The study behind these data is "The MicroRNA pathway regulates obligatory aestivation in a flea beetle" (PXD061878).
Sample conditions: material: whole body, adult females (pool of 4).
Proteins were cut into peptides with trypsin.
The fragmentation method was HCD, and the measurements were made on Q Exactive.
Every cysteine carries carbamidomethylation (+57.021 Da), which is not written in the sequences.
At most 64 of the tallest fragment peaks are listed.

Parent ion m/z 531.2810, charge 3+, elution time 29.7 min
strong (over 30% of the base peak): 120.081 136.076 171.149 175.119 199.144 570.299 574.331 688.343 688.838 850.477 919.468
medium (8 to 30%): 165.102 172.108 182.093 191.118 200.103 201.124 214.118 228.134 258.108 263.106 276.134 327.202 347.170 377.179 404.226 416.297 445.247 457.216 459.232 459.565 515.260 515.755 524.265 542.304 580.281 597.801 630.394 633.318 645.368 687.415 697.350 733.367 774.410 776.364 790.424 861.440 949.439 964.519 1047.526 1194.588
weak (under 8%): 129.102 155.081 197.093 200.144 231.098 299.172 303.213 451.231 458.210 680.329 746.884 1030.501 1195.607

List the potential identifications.
VVQAFQECVDLKR
P(correct): 99%
Other possibilities: none close

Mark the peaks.
175.119: y1+ | 303.213: y2+ | 416.297: y3+ | 630.394: y5+ | 790.424: y6+ | 919.468: y7+ | 1047.526: y8+ | 524.265: y8++ | 1194.588: y9+ | 597.801: y9++ | 633.318: y10++ | 697.350: y11++ | 746.884: y12++ | 199.144: b2+ | 327.202: b3+ | 451.231: y7-H2O++ | 1030.501: y8-NH3+ | 515.260: y8-H2O++ | 515.755: y8-NH3++ | 688.343: y11-H2O++ | 688.838: y11-NH3++ | 171.149: a2+ | 172.108: int(QA-CO) | 200.103: int(QA) | 228.134: int(VQ) | 258.108: int(QE) | 276.134: int(FQ) | 299.172: int(VQA) | 347.170: int(QAF) | 120.081: immonium F

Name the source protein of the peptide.
Uncharacterized protein (PSYICH_LOCUS3220, A0A9P0G9V1), residues 150 to 162.